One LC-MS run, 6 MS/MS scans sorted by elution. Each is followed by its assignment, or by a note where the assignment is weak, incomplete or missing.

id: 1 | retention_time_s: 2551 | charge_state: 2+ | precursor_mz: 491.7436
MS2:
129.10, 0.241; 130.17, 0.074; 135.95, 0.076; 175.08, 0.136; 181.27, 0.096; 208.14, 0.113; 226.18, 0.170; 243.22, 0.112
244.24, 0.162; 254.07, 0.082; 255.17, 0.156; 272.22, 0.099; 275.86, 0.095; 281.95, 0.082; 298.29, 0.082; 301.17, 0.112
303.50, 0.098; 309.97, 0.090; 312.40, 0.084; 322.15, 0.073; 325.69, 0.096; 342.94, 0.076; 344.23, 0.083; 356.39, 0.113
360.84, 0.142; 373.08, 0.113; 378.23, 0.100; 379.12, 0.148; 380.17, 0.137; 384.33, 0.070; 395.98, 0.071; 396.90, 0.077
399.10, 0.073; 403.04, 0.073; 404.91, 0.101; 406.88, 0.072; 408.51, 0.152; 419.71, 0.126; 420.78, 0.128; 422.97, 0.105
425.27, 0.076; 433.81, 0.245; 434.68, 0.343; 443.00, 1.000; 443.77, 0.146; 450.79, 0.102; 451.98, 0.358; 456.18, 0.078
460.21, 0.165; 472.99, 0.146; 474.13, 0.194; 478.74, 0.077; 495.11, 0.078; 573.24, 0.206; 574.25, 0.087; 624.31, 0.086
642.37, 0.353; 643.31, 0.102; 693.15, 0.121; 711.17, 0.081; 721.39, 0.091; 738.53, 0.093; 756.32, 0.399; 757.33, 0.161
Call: KNS[Phospho]LSTPR (confidence 98%)
Mods: phosphorylation on S3; Bond coverage: 6 of 7; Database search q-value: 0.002; Measured neutral mass: 981.473 Da; Order not fixed by the main ion series: K1-N2
Interpreted peaks: 175.08 [y1] | 226.18 [b2-NH3] | 243.22 [b2] | 254.07 [y2-H2O] | 272.22 [y2] | 373.08 [y3] | 425.27 [b4-H3PO4] | 443.00 [p-H3PO4(2+)] | 460.21 [y4] | 495.11 [a4] | 573.24 [y5] | 574.25 [y5+i] | 642.37 [y6-H3PO4] | 643.31 [y6-H3PO4+i] | 711.17 [b6] | 756.32 [y7-H3PO4] | 757.33 [y7-H3PO4+i]

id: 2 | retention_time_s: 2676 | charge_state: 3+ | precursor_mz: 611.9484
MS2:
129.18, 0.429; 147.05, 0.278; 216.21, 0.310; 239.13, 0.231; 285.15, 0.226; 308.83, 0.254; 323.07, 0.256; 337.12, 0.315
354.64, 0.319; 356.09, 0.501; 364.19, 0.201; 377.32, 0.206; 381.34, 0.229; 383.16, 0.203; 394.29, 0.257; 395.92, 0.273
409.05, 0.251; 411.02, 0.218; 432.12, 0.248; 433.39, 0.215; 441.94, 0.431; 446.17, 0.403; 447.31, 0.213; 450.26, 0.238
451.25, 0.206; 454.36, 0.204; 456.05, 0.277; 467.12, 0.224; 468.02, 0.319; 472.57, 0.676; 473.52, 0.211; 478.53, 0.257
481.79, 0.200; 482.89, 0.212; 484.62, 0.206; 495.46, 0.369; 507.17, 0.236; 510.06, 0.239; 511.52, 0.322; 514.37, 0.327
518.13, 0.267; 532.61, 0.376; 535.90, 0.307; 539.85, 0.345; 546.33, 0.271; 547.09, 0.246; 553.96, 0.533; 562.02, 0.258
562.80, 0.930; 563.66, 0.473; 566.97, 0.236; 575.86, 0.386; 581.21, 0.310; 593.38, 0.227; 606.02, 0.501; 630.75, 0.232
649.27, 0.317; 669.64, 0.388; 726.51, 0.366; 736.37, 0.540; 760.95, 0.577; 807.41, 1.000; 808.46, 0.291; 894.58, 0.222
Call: KSS[Phospho]ISSGYHASSSQATR (confidence 70%) / KS[Phospho]SISSGYHASSSQATR (confidence 15%) / KSSIS[Phospho]SGYHASSSQATR (confidence 5%) / KSSISS[Phospho]GYHASSSQATR (confidence 5%)
Measured neutral mass: 1832.823 Da
Interpreted peaks (first sequence): 216.21 [b2] | 285.15 [b3-H3PO4] | 364.19 [b7(2+) or y10-H2O(3+)] | 383.16 [b3] | 446.17 [b8(2+)] | 472.57 [y9(2+)] | 514.37 [b9(2+)] | 593.38 [b11(2+)] | 606.02 [p-H2O(3+)] | 649.27 [y6] | 669.64 [y13(2+)] | 726.51 [y14(2+)] | 736.37 [y7] | 807.41 [y8] | 808.46 [y8+i]

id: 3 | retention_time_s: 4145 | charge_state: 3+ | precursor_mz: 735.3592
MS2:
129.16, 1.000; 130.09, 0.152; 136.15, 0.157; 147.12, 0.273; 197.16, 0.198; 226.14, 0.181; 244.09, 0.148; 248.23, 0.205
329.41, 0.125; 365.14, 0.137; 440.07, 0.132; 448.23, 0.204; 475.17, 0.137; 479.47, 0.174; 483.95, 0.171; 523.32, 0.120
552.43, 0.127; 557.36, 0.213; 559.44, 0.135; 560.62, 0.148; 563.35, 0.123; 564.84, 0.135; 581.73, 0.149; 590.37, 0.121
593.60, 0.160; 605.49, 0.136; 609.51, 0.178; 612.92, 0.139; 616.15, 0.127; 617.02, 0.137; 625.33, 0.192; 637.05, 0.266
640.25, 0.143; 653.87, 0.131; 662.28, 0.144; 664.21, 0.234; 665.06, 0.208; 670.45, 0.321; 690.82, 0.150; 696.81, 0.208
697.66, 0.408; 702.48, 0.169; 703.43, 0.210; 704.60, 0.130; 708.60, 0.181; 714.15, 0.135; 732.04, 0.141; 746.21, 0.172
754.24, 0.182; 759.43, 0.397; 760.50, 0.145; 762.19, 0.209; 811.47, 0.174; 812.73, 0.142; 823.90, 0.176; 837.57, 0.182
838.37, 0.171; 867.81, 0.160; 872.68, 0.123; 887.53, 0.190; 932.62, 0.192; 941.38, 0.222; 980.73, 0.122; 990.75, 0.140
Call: KLSS[Phospho]SMPNS[Phospho]PKKPVDSLTK (confidence 45%) / KLSSS[Phospho]MPNS[Phospho]PKKPVDSLTK (confidence 30%) / KLS[Phospho]SSMPNS[Phospho]PKKPVDSLTK (confidence 25%)
Measured neutral mass: 2203.056 Da
Interpreted peaks (first sequence): 129.16 [y1-H2O] | 147.12 [y1] | 248.23 [y2] | 448.23 [y4] | 563.35 [y5] | 640.25 [y11(2+)] | 662.28 [y6] | 697.66 [y12(2+)] | 759.43 [y7] | 760.50 [y7+i] | 811.47 [y14(2+) or b7] | 887.53 [y8] | 980.73 [b18-H3PO4(2+)]

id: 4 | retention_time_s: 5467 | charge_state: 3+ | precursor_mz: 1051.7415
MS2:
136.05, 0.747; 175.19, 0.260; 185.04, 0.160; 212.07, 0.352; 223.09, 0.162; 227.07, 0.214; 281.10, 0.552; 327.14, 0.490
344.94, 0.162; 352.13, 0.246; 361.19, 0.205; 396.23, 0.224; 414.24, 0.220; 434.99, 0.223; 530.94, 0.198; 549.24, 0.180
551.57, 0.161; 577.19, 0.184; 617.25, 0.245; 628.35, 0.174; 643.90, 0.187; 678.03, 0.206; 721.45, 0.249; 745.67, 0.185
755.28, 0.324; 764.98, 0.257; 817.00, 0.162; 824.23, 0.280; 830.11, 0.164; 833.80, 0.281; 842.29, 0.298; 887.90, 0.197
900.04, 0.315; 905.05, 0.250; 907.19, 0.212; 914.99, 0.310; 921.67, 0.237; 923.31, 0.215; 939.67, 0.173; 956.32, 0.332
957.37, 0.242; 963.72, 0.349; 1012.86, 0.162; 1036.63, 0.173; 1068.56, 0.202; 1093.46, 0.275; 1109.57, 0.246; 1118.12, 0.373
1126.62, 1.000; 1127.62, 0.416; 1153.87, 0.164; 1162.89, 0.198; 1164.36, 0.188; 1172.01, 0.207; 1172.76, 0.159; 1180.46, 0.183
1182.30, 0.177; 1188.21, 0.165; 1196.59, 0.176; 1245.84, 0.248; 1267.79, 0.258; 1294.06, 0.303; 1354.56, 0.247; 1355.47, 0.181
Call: YSDS[Phospho]PNSAPNDSYFSSSSSHNSC[Carbamidomethyl]SFGER (confidence 65%) / YS[Phospho]DSPNSAPNDSYFSSSSSHNSC[Carbamidomethyl]SFGER (confidence 15%) / YSDSPNS[Phospho]APNDSYFSSSSSHNSC[Carbamidomethyl]SFGER (confidence 15%)
Measured neutral mass: 3152.203 Da
Interpreted peaks (first sequence): 136.05 [Y immonium] | 175.19 [y1] | 223.09 [a2] | 361.19 [y3] | 577.19 [y5-H2O] | 678.03 [y12(2+)] | 721.45 [y13(2+)] | 755.28 [y6] | 764.98 [y14(2+)] | 842.29 [y7] | 900.04 [b16(2+)] | 956.32 [y8] | 957.37 [y8+i] | 963.72 [y17(2+)] | 1093.46 [y9] | 1126.62 [y20(2+)] | 1180.46 [y10] | 1196.59 [y22-H2O(2+)] | 1354.56 [y12] | 1355.47 [y12+i]

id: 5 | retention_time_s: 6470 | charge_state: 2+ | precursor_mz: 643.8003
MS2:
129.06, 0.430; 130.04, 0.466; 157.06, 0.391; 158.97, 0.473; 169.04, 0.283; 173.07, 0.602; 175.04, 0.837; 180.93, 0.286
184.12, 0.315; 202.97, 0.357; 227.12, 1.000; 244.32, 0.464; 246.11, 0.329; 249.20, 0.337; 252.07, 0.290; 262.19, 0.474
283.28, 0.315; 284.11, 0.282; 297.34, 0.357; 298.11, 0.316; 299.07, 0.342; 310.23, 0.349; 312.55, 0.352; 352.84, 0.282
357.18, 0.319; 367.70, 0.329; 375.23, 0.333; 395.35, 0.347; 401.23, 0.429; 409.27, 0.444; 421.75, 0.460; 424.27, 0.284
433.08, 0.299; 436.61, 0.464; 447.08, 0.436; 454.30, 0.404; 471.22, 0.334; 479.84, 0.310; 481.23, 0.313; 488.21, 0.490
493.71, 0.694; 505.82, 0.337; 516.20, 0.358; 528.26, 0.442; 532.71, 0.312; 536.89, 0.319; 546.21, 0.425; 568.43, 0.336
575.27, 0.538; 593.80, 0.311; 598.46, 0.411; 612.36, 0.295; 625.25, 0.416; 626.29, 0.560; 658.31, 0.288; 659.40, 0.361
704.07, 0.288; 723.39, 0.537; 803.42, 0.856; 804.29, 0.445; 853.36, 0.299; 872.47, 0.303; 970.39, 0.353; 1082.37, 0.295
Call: TTNS[Phospho]PMSILSR (confidence 98%)
Mods: phosphorylation on S4; Bond coverage: 7 of 10; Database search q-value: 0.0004; Measured neutral mass: 1285.586 Da; Order not fixed by the main ion series: P5-M6, S10-R11
Interpreted peaks: 157.06 [y1-H2O] | 175.04 [y1 or a2] | 202.97 [b2] | 262.19 [y2] | 299.07 [b3-H2O] | 375.23 [y3] | 488.21 [y4] | 575.27 [y5] | 803.42 [y7] | 804.29 [y7+i] | 872.47 [y8-H3PO4] | 970.39 [y8]

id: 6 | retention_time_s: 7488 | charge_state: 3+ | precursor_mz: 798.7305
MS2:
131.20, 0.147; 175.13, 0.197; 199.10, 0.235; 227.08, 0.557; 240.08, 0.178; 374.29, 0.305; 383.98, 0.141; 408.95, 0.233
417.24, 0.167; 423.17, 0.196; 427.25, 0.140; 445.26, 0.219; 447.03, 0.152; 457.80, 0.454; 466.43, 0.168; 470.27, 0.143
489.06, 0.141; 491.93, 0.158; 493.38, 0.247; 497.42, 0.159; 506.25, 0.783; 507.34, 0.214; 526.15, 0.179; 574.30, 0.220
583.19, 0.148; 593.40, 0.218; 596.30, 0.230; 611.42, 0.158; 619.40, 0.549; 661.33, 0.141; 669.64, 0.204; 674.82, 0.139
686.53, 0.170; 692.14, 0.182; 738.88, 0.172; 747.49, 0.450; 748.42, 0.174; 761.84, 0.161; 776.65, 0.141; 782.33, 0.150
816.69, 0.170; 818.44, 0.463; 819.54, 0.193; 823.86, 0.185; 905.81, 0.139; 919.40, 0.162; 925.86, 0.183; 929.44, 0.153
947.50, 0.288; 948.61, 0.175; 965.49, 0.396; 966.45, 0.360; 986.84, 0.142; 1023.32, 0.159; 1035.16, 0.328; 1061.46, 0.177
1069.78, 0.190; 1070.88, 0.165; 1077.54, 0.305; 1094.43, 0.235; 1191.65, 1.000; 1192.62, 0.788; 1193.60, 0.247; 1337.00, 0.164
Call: SAPS[Phospho]PVRNNSLPEFAQLPSFR (confidence 75%) / S[Phospho]APSPVRNNSLPEFAQLPSFR (confidence 20%)
Measured neutral mass: 2393.170 Da
Interpreted peaks (first sequence): 131.20 [a2] | 175.13 [y1] | 374.29 [y6(2+)] | 423.17 [b4] | 445.26 [b8(2+)] | 506.25 [y4] | 507.34 [y4+i] | 593.40 [b11-H2O(2+)] | 596.30 [y10(2+)] | 619.40 [y5] | 747.49 [y6] | 748.42 [y6+i] | 818.44 [y7] | 819.54 [y7+i] | 947.50 [y8-H2O] | 948.61 [y8-H2O+i] | 965.49 [y8] | 986.84 [y17(2+)] | 1069.78 [y19-H3PO4(2+) or y18(2+)] | 1077.54 [y9-NH3] | 1094.43 [y9] | 1191.65 [y10] | 1192.62 [y10+i]

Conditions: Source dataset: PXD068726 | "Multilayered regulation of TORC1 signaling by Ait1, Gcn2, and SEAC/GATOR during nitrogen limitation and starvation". Organism(s): Saccharomyces cerevisiae. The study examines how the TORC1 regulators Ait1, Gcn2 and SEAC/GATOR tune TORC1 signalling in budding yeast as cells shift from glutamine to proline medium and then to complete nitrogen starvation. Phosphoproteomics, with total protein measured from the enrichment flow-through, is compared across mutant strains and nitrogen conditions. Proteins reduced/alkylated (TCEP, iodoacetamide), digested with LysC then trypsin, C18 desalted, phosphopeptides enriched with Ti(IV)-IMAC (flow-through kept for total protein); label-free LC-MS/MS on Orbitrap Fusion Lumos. Proteolytic enzyme: trypsin. Instrument for these spectra: Orbitrap Fusion Lumos. Fragment m/z values are accurate only to about 0.5.